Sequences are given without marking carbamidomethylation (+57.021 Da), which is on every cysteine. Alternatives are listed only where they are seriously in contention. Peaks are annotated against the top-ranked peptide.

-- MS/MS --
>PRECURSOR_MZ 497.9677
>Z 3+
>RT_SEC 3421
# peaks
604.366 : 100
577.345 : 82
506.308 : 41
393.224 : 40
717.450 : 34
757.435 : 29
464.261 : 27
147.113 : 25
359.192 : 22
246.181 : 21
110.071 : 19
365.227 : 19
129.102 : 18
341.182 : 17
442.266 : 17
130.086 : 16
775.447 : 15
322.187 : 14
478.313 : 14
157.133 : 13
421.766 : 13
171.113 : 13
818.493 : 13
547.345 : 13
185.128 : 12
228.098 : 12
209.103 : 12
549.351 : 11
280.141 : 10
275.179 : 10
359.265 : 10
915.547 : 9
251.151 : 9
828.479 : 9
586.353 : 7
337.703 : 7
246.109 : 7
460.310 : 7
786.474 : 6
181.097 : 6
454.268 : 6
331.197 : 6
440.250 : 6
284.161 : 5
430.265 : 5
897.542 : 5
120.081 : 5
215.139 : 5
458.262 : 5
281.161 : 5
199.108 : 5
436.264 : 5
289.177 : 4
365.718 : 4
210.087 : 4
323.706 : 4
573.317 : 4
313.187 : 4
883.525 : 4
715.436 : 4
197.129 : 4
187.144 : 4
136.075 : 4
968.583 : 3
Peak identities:
110.071 → immonium H
129.102 → y1-H2O
130.086 → y1-NH3
147.113 → y1
157.133 → a2
171.113 → internal-LG
181.097 → internal-PT-H2O
185.128 → b2
187.144 → internal-TL-CO
197.129 → internal-TL-H2O
199.108 → internal-PT
209.103 → internal-AH
215.139 → internal-TL
228.098 → internal-GST-H2O
246.109 → internal-GST
246.181 → y2
251.151 → internal-HL
280.141 → internal-AAH
289.177 → b6^2
322.187 → internal-AHL
337.703 → b7^2
359.192 → internal-TLGS
359.265 → y3
365.227 → a4
393.224 → b4
460.310 → y4
478.313 → a5
506.308 → b5
547.345 → y5
549.351 → a6
577.345 → b6
586.353 → y6-H2O
604.366 → y6
717.450 → y7
757.435 → b8-H2O
775.447 → b8
818.493 → y8
897.542 → y9-H2O
915.547 → y9
968.583 → y10-H2O
What it could be:
1) LAAHLAPTLGSTLVK (confidence 0.99)
Chemical formula: C68H118N18O19 | Theoretical neutral mass: 1490.8821 Da | Mass error: -0.5 ppm | Intensity explained: 80% | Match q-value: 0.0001 | Protein: Reductive dehalogenase (GQ588_10330, A0A857DKG8) | Protein's organism: Dehalobacter restrictus | Stretches of unproven order: L1-A2, A3-H4

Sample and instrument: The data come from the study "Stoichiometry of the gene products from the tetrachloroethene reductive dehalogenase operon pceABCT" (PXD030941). Taxon: Dehalobacter restrictus. The protease here was trypsin. Tandem mass spectra were obtained on Orbitrap Exploris 480 by means of HCD fragmentation.